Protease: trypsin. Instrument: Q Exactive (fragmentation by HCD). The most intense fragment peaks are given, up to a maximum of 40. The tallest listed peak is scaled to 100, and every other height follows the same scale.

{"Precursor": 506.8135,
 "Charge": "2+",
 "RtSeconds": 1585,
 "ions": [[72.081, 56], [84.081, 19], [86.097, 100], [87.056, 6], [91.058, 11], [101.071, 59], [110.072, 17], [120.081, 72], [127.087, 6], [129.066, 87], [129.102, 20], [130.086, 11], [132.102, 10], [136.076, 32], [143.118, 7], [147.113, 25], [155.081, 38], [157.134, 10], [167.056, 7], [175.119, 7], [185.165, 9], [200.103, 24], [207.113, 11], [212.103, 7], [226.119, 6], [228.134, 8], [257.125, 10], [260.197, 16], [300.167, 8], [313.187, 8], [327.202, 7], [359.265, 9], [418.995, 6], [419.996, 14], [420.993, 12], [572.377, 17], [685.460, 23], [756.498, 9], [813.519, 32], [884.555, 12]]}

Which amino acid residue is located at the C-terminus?
It is lysine (K).

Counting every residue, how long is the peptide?
11 residues.

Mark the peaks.
147.113: y1 +K | 260.197: y2 +L | 359.265: y3 +V | 572.377: y5 +NV | 685.460: y6 +L | 756.498: y7 +A | 813.519: y8 +G | 884.555: y9 +A | 129.066: b2 +GA | 200.103: b3 +A | 257.125: b4 +G | 129.102: y1-18 | 130.086: y1-17 | 101.071: a2 | 228.134: internal-LN | 313.187: internal-NVV | 327.202: internal-LNV | 72.081: immonium V | 84.081: immonium K-17 | 86.097: immonium L/I | 87.056: immonium N

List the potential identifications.
- GAAGALNVVLK, 99%

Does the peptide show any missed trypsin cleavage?
Zero.